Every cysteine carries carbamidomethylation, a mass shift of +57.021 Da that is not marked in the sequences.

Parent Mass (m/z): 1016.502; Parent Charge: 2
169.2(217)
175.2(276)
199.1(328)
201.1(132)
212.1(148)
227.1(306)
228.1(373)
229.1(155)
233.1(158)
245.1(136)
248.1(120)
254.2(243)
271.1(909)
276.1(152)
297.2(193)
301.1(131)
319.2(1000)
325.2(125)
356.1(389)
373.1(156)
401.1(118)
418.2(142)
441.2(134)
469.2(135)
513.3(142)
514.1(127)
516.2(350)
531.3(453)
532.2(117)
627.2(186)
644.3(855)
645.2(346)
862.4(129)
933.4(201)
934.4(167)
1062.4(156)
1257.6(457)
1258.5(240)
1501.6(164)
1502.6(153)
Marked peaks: 175.2 [y1 +R], 319.2 [y3 +GS], 862.4 [y8], 933.4 [y9 +A], 1257.6 [y12 +PVK], 1501.6 [y14 +DE], 271.1 [b2 +(carb)-VQ], 418.2 [b3 +F], 245.1 [y2-NH3], 301.1 [y3-H2O], 254.2 [b2-NH3], 401.1 [b3-NH3], 513.3 [b4-H2O or y5-H2O], 531.3 [y5 or b4], 1258.5 [y12 isotope], 1502.6 [y14 isotope]
Candidate peptides:
1. (carb)-VQFIDEPVKATTEPDGSR, 0.60
Observed mass: 2030.989 Da

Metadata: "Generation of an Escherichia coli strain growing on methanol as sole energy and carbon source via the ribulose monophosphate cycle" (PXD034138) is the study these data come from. Sample source (organism): Escherichia coli. The sample was digested using trypsin. Measurements were performed with Orbitrap Fusion Lumos as the instrument. Expect fragment mass errors of up to 0.5 m/z.